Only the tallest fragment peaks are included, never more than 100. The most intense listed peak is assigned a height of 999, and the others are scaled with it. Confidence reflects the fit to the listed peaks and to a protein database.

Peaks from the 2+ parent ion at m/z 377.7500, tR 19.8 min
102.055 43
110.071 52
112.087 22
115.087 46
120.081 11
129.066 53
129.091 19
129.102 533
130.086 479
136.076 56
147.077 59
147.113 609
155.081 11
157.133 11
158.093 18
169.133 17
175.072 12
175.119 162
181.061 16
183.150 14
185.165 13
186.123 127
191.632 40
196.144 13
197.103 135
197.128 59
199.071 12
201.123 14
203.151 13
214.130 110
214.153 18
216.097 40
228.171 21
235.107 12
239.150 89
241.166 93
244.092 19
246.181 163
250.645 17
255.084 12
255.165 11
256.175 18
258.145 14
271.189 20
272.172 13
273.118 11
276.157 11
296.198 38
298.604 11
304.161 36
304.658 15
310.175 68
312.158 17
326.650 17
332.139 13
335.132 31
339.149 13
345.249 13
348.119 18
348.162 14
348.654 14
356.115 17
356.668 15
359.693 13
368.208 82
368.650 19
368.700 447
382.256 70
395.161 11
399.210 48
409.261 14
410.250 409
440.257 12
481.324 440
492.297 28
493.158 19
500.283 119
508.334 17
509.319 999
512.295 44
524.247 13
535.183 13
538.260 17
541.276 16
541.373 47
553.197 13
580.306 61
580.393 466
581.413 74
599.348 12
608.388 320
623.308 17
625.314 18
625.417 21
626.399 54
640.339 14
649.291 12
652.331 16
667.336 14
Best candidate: GRPVVVK (leaning, 80%)
Neutral mass: 753.485 Da
Annotated peaks:
R-17 immonium: 112.087
y1-18: 129.102
y1-17: 130.086
y1: 147.113
int PV-28: 169.133
b2-17: 197.103
int PV: 197.128
b2: 214.130
y2-18: 228.171
y2: 246.181
b5^2: 255.165
y5^2: 271.189
int PVV: 296.198
y3: 345.249
a4: 382.256
b4: 410.250
a5: 481.324
b5-17: 492.297
b5: 509.319
y5: 541.373
a6: 580.393
b6: 608.388

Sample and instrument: The protease here was trypsin. Instrument used: Q Exactive.